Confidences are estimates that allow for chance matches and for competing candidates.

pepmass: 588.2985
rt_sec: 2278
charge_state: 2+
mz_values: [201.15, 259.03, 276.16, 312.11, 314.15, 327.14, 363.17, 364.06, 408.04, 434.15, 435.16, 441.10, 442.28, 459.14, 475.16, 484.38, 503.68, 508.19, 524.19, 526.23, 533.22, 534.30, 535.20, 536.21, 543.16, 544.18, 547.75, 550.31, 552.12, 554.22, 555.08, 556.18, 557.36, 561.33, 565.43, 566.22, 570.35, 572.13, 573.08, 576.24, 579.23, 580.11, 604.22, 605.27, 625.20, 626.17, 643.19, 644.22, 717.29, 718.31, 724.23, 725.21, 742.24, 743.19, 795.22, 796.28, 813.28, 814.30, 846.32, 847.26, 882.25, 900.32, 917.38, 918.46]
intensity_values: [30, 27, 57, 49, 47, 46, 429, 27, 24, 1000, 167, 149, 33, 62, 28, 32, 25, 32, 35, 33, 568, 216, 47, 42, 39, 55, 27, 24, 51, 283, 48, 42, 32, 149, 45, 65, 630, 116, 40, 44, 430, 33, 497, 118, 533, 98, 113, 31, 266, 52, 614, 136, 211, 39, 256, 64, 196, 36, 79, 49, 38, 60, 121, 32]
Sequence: EEAELAVASTR [99%]
Modified residues: none
Calculated mass: 1174.5830 Da
Share of listed intensity explained: 81%
Protein's organism: Escherichia coli
Labelled peaks: 276.16 [y2], 363.17 [y3], 434.15 [y4], 533.22 [y5], 604.22 [y6], 717.29 [y7], 846.32 [y8], 917.38 [y9], 572.13 [b5], 643.19 [b6], 742.24 [b7], 813.28 [b8], 312.11 [b3-H2O], 441.10 [b4-H2O], 554.22 [b5-H2O], 625.20 [b6-H2O], 724.23 [b7-H2O], 795.22 [b8-H2O], 882.25 [b9-H2O], 544.18 [a5], 579.23 [parent-H2O²⁺], 364.06 [y3 13C], 435.16 [y4 13C], 442.28 [b4-H2O 13C], 534.30 [y5 13C], 555.08 [b5-H2O 13C], 573.08 [b5 13C], 605.27 [y6 13C], 626.17 [b6-H2O 13C], 644.22 [b6 13C], 718.31 [y7 13C], 725.21 [b7-H2O 13C], 743.19 [b7 13C], 796.28 [b8-H2O 13C], 814.30 [b8 13C], 847.26 [y8 13C], 918.46 [y9 13C]

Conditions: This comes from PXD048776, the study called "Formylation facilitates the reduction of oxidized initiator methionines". The sample was obtained from Escherichia coli. The sample: method: C18 nanoLC, Orbitrap Fusion Lumos, positive mode, DDA CID. Cleaved with trypsin. Fragmentation technique: CID. Fragment tolerance: 0.5 m/z.